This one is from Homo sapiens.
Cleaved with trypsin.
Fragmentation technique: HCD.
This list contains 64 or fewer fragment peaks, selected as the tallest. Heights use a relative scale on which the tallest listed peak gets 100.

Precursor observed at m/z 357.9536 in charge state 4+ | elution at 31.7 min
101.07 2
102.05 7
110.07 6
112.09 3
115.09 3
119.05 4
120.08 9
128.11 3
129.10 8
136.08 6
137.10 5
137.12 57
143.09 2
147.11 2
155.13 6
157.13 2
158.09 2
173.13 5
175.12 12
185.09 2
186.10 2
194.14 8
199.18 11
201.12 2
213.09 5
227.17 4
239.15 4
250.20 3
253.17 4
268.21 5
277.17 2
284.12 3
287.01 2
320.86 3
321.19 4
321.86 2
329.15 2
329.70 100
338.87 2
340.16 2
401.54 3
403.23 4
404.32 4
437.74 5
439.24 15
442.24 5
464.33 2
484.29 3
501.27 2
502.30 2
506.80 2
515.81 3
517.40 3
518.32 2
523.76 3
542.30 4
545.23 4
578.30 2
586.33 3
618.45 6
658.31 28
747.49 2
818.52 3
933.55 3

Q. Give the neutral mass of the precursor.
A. That works out to 1427.785 Da: (m/z − 1.00728) × 4.

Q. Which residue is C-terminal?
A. R = arginine.

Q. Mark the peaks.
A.
175.12 y1
403.23 y3
329.70 y5^2
437.74 y7^2
523.76 y9^2
401.54 y10^3
439.24 y11^3
227.17 b2
158.09 y1-17
542.30 y4-17
321.19 y5-17^2
199.18 a2
329.15 internal-RGD
442.24 internal-LRGD
484.29 internal-VRVE
102.05 immonium E
112.09 immonium R-17

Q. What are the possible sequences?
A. LLRGDTDVRVER
How sure: 0.90
Alternatives: LSGREIDVRIDR (0.10)
The fragments do not clearly separate these candidates.

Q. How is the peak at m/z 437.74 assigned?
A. m/z: 437.74 | Ion: y7^2 | Description: the last 7 residues (TDVRVER), charge 2+